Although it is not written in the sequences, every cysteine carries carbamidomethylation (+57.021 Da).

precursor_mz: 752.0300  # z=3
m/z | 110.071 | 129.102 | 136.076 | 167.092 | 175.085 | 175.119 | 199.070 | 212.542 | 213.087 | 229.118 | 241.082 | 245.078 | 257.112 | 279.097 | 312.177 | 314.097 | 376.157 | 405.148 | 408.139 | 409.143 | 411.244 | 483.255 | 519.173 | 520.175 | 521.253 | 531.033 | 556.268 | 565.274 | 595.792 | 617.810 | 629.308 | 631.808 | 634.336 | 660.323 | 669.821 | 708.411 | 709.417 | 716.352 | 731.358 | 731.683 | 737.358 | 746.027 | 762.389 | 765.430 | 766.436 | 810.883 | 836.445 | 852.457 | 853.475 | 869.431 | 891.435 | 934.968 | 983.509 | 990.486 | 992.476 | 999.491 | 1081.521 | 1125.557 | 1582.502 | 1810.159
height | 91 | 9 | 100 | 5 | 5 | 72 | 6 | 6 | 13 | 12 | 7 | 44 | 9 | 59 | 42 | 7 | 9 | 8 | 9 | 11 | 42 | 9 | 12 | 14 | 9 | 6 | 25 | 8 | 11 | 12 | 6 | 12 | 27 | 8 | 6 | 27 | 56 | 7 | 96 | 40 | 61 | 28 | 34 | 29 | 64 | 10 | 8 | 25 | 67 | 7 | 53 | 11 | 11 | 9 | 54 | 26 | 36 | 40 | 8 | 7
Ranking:
  (+26)-TEELNREVAGHTEQLQMSR (prob. 80%)
Measured neutral mass: 2253.068 Da
Fragment assignments:
ion	m/z
imm H	110.071
y1	175.119
a2	229.118
b2	257.112
y4	521.253
y9-H2O++	556.268
y9++	565.274
y11++	629.308
b11++	631.808
y5	634.336
precursor-H2O+++	746.027
y6	762.389
b14++	810.883
y15-H2O++	869.431
y7	891.435
y16++	934.968
y17-H2O++	990.486
y8	992.476
y17++	999.491
b10	1125.557

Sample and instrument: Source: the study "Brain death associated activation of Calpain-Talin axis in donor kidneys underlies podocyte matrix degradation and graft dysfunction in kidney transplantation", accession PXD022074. Taxon: Homo sapiens. Sample details: run type: fraction series; material: kidney cortex biopsy, pooled; fraction: gel slice 15. Enzymatic digestion was performed using trypsin. The instrument was Q Exactive HF.